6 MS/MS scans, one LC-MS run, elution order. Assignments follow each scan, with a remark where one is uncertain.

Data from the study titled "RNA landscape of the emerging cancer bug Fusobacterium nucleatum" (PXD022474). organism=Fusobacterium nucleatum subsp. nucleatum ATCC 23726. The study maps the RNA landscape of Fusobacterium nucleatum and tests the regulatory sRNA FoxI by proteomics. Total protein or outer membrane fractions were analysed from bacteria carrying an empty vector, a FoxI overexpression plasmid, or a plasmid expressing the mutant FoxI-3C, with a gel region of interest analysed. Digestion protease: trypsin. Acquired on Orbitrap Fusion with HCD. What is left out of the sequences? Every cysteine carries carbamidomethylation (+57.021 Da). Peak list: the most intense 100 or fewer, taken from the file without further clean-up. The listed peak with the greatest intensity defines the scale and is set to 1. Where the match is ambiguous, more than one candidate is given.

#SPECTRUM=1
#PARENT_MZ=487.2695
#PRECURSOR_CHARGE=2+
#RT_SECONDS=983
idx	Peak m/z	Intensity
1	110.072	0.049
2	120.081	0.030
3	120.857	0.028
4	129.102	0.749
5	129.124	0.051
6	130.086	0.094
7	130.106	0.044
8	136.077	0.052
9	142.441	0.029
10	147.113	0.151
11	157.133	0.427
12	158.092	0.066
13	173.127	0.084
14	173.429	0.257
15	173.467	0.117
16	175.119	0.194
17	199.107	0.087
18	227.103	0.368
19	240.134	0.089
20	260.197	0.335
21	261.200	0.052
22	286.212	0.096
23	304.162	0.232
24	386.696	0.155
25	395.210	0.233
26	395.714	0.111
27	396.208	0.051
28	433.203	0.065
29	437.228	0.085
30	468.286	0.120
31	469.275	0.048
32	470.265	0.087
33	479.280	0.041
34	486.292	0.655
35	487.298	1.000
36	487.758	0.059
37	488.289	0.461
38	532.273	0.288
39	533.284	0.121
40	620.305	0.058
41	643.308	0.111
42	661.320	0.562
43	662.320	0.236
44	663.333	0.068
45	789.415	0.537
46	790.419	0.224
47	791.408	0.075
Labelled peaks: 157.133 -> a2 | 158.092 -> y1-17 | 175.119 -> y1 | 304.162 -> y2 | 386.696 -> y6-17(2+) | 395.210 -> y6(2+) | 395.714 -> y6(2+) 13C | 433.203 -> y3 | 532.273 -> y4 | 643.308 -> y5-18 | 661.320 -> y5 | 662.320 -> y5 13C | 789.415 -> y6 | 790.419 -> y6 13C
Best hit: AIKEVEER [very high, 98%]

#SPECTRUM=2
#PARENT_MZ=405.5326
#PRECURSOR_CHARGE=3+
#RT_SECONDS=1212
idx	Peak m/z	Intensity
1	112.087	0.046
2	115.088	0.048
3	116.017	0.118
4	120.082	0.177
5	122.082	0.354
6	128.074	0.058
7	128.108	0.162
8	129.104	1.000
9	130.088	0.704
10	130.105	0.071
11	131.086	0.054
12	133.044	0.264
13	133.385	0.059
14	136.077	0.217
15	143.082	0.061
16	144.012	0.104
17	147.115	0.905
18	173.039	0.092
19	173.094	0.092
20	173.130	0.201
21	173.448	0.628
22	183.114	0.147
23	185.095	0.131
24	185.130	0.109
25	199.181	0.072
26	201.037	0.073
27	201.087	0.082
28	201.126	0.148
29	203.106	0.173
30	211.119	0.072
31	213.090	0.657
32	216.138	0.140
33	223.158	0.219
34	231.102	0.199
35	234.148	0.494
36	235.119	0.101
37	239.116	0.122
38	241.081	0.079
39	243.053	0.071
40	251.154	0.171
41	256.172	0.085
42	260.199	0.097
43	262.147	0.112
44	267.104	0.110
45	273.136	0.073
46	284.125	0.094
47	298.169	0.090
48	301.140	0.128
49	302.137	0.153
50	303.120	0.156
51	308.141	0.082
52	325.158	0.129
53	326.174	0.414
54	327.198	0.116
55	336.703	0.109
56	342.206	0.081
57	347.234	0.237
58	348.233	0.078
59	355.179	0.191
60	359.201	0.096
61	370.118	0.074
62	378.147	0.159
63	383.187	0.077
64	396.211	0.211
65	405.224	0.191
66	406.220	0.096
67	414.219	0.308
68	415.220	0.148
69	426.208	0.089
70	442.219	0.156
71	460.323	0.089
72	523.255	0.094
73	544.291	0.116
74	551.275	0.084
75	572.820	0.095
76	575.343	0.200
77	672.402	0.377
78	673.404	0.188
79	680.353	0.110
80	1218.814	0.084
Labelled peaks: 129.104 -> y1-18 | 130.088 -> y1-17 | 133.044 -> a1 | 147.115 -> y1 | 216.138 -> y2-18 | 234.148 -> y2 | 326.174 -> int PDI | 336.703 -> y6(2+) | 342.206 -> int DIL | 347.234 -> y3 | 378.147 -> b7(2+) | 460.323 -> y4 | 575.343 -> y5 | 672.402 -> y6 | 673.404 -> y6 13C
Best hit: CGSTHPDILSK [high, 95%]

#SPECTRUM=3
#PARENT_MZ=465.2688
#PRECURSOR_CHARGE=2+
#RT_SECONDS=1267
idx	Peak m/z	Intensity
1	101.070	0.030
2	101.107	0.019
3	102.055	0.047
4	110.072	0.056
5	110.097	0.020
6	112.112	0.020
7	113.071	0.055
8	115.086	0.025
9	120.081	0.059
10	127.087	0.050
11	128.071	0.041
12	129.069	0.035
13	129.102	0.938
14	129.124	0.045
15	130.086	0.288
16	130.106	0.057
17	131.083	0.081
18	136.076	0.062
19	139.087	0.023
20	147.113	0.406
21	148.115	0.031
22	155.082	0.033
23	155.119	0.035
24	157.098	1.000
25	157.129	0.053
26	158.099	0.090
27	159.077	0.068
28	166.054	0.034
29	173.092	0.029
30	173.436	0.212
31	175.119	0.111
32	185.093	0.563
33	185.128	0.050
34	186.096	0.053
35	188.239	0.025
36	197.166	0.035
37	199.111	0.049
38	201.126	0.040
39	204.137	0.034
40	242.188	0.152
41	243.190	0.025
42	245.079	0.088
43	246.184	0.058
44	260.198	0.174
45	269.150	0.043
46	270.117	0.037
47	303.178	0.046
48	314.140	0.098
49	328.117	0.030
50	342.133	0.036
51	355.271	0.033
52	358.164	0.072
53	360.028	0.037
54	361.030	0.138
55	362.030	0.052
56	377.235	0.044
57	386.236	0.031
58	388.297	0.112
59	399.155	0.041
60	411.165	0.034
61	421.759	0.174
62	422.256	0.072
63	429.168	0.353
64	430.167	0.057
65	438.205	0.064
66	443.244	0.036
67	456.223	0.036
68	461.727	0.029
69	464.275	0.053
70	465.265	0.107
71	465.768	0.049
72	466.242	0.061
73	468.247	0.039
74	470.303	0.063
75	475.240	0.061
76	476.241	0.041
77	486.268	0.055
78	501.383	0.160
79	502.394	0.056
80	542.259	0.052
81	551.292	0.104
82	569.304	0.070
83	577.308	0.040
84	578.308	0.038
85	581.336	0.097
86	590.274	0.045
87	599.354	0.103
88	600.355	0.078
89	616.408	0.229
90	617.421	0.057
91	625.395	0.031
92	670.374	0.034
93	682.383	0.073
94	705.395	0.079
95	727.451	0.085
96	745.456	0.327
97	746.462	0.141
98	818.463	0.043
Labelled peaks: 101.107 -> imm K | 129.102 -> y1-18 | 130.086 -> y1-17 | 130.106 -> y1-18 13C | 147.113 -> y1 | 148.115 -> y1 13C | 242.188 -> y2-18 | 243.190 -> y2-18 13C | 260.198 -> y2 | 328.117 -> b3 | 388.297 -> y3 | 429.168 -> b4 | 501.383 -> y4 | 542.259 -> b5
Best hit: [Gln->pyro-Glu]-QDTTIKIK [low, 60%]; something else [low, 40%]

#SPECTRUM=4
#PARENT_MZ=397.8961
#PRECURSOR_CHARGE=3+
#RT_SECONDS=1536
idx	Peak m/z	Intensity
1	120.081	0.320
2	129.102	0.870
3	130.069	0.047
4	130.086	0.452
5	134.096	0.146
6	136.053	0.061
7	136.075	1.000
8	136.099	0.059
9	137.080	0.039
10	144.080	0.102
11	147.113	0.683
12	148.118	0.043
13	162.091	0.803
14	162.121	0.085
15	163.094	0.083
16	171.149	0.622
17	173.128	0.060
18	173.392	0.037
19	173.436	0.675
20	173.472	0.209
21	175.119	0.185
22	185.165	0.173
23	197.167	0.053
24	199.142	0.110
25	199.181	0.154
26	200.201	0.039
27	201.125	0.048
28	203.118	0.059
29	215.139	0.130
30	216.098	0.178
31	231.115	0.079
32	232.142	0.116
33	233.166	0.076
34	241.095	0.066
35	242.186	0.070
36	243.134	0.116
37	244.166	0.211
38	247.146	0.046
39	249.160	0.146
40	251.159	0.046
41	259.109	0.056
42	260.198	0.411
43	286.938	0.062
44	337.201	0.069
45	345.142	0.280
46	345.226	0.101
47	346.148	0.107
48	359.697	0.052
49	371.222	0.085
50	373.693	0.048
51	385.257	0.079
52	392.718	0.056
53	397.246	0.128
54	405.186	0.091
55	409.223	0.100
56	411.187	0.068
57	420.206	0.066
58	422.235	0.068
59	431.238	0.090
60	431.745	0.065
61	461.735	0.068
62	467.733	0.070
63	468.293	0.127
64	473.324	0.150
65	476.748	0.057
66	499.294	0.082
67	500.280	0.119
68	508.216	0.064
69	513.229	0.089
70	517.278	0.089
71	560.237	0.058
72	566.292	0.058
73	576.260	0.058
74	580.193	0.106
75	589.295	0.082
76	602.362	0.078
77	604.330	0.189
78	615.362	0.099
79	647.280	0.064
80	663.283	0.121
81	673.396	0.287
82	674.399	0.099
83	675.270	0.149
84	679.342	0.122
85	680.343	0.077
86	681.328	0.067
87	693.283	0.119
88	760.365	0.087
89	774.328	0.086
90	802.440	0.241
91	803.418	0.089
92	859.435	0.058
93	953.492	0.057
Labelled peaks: 136.075 -> imm Y | 137.080 -> imm Y 13C | 175.119 -> y1 | 232.142 -> y2 | 249.160 -> a2 | 337.201 -> y6(2+) | 345.226 -> y3 | 392.718 -> y7-18(2+) | 473.324 -> y4 | 500.280 -> b9-18(2+) | 602.362 -> y5 | 673.396 -> y6 | 674.399 -> y6 13C | 802.440 -> y7
Best hit: YLLEAEKLGR [high, 95%]

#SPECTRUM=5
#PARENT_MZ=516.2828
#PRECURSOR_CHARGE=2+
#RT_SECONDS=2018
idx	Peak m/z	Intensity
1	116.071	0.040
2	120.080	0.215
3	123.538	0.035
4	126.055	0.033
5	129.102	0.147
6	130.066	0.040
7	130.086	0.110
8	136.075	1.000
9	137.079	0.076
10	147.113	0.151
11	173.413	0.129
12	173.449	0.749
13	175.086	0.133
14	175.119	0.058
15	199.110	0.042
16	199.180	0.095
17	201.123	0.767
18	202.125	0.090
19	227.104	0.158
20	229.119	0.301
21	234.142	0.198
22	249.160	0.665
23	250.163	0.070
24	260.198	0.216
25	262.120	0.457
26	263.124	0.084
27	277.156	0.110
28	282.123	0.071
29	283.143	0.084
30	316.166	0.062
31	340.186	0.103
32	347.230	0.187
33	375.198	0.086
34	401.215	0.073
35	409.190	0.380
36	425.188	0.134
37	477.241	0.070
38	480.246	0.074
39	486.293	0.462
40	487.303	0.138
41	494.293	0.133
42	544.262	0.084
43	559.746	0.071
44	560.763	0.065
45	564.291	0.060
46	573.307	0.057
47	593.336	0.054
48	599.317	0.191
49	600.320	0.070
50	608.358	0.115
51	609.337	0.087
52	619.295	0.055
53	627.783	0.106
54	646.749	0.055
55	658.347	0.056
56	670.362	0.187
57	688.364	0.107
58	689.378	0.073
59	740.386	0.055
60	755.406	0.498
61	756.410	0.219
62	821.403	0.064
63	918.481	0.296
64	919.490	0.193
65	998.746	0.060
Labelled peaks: 120.080 -> imm F | 129.102 -> y1-18 | 130.086 -> y1-17 | 136.075 -> imm Y | 137.079 -> imm Y 13C | 147.113 -> y1 | 234.142 -> y2 | 249.160 -> a2 | 250.163 -> a2 13C | 277.156 -> b2 | 347.230 -> y3 | 409.190 -> int FNF | 494.293 -> y4 | 755.406 -> y6 | 756.410 -> y6 13C | 918.481 -> y7 | 919.490 -> y7 13C
Best hit: IYFNFLSK [high, 95%]

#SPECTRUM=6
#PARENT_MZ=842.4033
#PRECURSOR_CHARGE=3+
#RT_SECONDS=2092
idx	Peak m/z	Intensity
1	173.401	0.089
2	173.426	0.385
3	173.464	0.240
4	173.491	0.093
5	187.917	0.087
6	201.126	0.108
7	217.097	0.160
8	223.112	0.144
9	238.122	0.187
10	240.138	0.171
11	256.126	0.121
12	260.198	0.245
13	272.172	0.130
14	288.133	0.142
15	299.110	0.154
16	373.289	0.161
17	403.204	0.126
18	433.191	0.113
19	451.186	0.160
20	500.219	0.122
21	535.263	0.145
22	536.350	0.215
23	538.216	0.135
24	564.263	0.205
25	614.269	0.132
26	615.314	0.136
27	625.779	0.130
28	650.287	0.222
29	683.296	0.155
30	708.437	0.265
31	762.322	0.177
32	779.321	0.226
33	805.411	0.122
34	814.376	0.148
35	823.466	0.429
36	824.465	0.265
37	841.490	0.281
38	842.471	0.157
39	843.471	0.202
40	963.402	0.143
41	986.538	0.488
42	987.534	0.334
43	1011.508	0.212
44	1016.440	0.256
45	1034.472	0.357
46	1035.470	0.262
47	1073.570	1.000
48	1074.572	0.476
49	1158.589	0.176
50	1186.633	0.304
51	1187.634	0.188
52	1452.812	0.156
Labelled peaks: 201.126 -> int LS | 240.138 -> b2-18 | 260.198 -> y2 | 373.289 -> y3 | 403.204 -> b3-18 | 451.186 -> int YDTA | 535.263 -> b4 | 536.350 -> y4 | 625.779 -> b11-18(2+) | 650.287 -> b5 | 708.437 -> y6 | 779.321 -> b6 | 823.466 -> y7 | 824.465 -> y7 13C | 963.402 -> b8 | 986.538 -> y8 | 987.534 -> y8 13C | 1016.440 -> b9-18 | 1034.472 -> b9 | 1035.470 -> b9 13C | 1073.570 -> y9 | 1074.572 -> y9 13C | 1186.633 -> y10 | 1187.634 -> y10 13C
Best hit: EKYNDEPSAFSALSYDTAYLLK [high, 90%]